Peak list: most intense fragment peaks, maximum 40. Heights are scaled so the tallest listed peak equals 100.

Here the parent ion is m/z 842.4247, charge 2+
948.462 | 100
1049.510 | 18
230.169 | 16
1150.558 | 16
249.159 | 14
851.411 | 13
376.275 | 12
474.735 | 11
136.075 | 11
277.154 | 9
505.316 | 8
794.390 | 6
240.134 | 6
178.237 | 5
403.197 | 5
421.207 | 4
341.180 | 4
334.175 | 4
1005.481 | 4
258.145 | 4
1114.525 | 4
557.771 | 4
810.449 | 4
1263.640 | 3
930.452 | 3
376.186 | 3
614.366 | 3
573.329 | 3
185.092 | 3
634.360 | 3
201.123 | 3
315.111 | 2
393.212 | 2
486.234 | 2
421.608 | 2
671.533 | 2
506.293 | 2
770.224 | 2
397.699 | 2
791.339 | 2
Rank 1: YLGSLTTPGC(cam)EEK(tmt), probability 0.99
Modifications: carbamidomethylation on C10 and a TMT 6/10/11-plex tag on K13 | Backbone bonds with an ion: 11 of 12 | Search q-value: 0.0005 | Stretches of unproven order: Y1-L2
Labelled peaks: 376.28 is y1, 505.32 is y2, 634.36 is y3, 794.39 is y4, 851.41 is y5, 948.46 is y6, 474.74 is y6^2+, 1049.51 is y7, 1150.56 is y8, 1263.64 is y9, 277.15 is b2, 334.18 is b3, 421.21 is b4, 930.45 is y6-H2O, 403.20 is b4-H2O, 249.16 is a2, 393.21 is a4, 201.12 is internal SL, 240.13 is internal LGS-H2O, 258.15 is internal LGS, 315.11 is internal PGC(cam), 136.08 is Y immonium, 230.17 is cleaved tag

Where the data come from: The sample comes from Felis catus. The sample: material: kidney cortex. Proteolysis: trypsin. Tandem mass spectra were obtained on Orbitrap Fusion Lumos.